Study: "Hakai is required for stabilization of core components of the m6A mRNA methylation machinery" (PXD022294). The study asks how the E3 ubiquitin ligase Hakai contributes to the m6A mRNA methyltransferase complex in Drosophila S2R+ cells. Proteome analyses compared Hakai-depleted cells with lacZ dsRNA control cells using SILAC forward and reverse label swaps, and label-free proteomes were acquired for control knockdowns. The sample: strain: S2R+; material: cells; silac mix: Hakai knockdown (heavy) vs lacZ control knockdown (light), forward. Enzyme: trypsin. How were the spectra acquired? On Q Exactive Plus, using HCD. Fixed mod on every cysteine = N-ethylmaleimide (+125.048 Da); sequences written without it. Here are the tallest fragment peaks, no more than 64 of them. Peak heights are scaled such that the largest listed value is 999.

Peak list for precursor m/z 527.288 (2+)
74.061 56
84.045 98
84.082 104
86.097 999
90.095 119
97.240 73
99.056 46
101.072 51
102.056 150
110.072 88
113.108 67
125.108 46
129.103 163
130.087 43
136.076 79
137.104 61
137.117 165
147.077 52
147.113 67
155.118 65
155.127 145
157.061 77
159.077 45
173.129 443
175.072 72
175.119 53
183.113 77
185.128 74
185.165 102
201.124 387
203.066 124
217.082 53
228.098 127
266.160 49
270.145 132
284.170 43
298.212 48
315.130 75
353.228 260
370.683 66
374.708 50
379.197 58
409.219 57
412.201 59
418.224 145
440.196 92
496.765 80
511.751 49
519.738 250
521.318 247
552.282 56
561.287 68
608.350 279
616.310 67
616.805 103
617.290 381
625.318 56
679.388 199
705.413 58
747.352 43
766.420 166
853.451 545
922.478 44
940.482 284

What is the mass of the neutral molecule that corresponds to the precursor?
Taking the proton mass 1.00728 off the m/z and then multiplying by 2 gives 1052.561 Da.

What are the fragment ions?
y1 +K(+8) 155.127, y3 +PT 353.228, y5 +PA 521.318, y6 +S 608.350, y7 +A 679.388, y8 +S 766.420, y9 +S 853.451, y10 +S 940.482, b2 +LS 201.124, y1-H2O 137.117, y8-H2O++ 374.708, y9-H2O++ 418.224, y10-H2O 922.478, b2-H2O 183.113, b3-H2O 270.145, a2 173.129, int(SS-CO) 147.077, int(SS-H2O) 157.061, int(SA) 159.077, int(SS) 175.072, immonium T 74.061, immonium L/I 86.097

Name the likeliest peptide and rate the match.
LSSSASPAPTK(+8) (confident)

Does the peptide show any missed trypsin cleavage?
Zero missed sites.

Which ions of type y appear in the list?
y1, y3, y5, y6, y7, y8, y9 and y10.